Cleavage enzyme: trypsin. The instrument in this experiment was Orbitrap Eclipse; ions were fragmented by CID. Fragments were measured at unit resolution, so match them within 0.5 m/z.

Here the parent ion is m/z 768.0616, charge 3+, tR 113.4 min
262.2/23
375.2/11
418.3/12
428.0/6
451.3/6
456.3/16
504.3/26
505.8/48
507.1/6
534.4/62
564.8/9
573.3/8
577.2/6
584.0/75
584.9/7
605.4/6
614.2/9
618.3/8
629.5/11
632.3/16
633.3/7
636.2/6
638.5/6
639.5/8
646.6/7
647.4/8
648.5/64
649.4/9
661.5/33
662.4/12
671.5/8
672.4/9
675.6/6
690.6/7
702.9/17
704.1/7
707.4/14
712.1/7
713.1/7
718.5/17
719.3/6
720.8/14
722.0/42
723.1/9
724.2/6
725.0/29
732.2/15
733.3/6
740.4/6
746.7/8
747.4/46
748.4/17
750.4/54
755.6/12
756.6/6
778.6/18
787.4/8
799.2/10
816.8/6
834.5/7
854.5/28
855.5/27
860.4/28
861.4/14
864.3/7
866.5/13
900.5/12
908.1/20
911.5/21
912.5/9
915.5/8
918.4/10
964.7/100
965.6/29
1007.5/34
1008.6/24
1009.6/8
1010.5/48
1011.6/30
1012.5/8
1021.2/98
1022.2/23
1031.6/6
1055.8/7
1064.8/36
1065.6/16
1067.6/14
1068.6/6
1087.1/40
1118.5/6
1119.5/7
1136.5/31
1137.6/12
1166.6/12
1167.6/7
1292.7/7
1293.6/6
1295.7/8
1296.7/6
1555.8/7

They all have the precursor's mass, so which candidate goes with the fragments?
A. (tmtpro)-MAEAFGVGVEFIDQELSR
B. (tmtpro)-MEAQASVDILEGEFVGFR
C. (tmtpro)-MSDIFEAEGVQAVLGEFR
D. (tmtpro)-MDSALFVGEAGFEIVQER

A
Matched ions (b and y): 22 for A, 6 for B, 4 for C and 3 for D.

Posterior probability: 99%
Assigned peaks: 262.2 y2, 375.2 y3, 456.3 b6 2+, 504.3 y4, 505.8 b7 2+, 534.4 b8 2+, 584.0 b9 2+, 618.3 y10 2+ or b3-H2O, 632.3 y5, 633.3 y5 13C, 636.2 b3, 639.5 b10-H2O 2+, 648.5 b10 2+, 707.4 b4, 722.0 b11 2+, 725.0 y13 2+, 747.4 y6, 748.4 y6 13C, 778.6 b12 2+, 854.5 b5, 860.4 y7, 861.4 y7 13C, 911.5 b6, 912.5 b6 13C, 964.7 b15 2+, 1007.5 y8, 1008.6 y8 13C, 1010.5 b7, 1011.6 b7 13C, 1021.2 b16 2+, 1064.8 b17 2+, 1067.6 b8, 1068.6 b8 13C, 1118.5 y9-H2O, 1119.5 y9-NH3, 1136.5 y9, 1137.6 y9 13C, 1166.6 b9, 1167.6 b9 13C, 1292.7 y11, 1293.6 y11 13C, 1295.7 b10, 1296.7 b10 13C, 1555.8 b12